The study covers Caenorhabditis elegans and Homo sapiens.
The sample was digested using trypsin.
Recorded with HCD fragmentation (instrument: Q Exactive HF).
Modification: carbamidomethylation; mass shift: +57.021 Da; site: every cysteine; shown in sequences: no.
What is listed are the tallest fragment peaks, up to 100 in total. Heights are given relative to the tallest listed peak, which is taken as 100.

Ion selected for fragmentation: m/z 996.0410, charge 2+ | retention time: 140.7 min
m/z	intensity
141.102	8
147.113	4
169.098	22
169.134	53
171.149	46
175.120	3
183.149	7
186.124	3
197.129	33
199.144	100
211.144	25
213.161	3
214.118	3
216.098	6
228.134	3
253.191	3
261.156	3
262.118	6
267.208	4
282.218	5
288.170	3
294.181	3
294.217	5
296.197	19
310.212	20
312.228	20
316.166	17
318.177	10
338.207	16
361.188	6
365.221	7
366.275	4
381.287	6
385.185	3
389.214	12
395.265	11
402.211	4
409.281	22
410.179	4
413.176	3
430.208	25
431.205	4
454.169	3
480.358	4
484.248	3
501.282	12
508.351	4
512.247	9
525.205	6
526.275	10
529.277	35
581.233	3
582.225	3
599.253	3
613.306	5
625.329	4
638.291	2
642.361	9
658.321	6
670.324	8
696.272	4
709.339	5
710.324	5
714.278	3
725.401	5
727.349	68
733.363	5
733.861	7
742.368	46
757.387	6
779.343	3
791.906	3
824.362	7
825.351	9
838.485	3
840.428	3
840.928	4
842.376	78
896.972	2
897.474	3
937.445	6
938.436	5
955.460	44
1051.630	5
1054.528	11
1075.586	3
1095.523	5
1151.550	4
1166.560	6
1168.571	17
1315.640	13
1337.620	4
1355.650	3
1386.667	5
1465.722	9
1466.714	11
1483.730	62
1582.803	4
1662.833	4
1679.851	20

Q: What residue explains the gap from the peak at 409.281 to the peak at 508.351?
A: They sit 99.070 apart, and that matches valine (V) (residue mass 99.068).

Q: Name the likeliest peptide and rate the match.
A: VVLPVPAFNVIN[Deamidated]GGSHAGNK (prob. 0.99)

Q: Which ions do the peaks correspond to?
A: 141.10 -> int. PA-CO; 147.11 -> y1; 169.10 -> int. PA; 169.13 -> int. PV-CO; 171.15 -> a2; 183.15 -> int. LP-CO; 186.12 -> int. NV-CO; 197.13 -> int. PV; 199.14 -> b2; 211.14 -> int. LP; 213.16 -> int. VL; 214.12 -> int. NV; 261.16 -> y2; 262.12 -> int. FN; 294.18 -> int. PVP; 294.22 -> b3-H2O; 310.21 -> int. VLP; 312.23 -> b3; 316.17 -> int. PAF; 318.18 -> y3; 361.19 -> int. FNV; 365.22 -> int. PVPA; 381.29 -> a4; 389.21 -> y4; 409.28 -> b4; 430.21 -> int. PAFN; 480.36 -> a5; 508.35 -> b5; 526.28 -> y5; 529.28 -> int. PAFNV; 613.31 -> y6; 642.36 -> int. PAFNVI; 658.32 -> y13^2; 670.32 -> y7; 709.34 -> y8-H2O; 710.32 -> y8-NH3; 727.35 -> y8; 733.36 -> y15-H2O^2; 733.86 -> y15-NH3^2; 742.37 -> y15^2; 791.91 -> y16^2; 824.36 -> y9-H2O; 825.35 -> y9-NH3; 840.43 -> y17^2; 840.93 -> y17^2 iso1; 842.38 -> y9; 896.97 -> y18^2; 897.47 -> y18^2 iso1; 937.45 -> y10-H2O; 938.44 -> y10-NH3; 955.46 -> y10; 1054.53 -> y11; 1151.55 -> y12-NH3; 1168.57 -> y12; 1315.64 -> y13; 1386.67 -> y14; 1465.72 -> y15-H2O; 1466.71 -> y15-NH3; 1483.73 -> y15; 1582.80 -> y16; 1662.83 -> y17-NH3; 1679.85 -> y17

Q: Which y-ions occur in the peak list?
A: y1, y2, y3, y4, y5, y6, y7, y8, y9, y10, y11, y12, y13, y14, y15, y16, y17 and y18.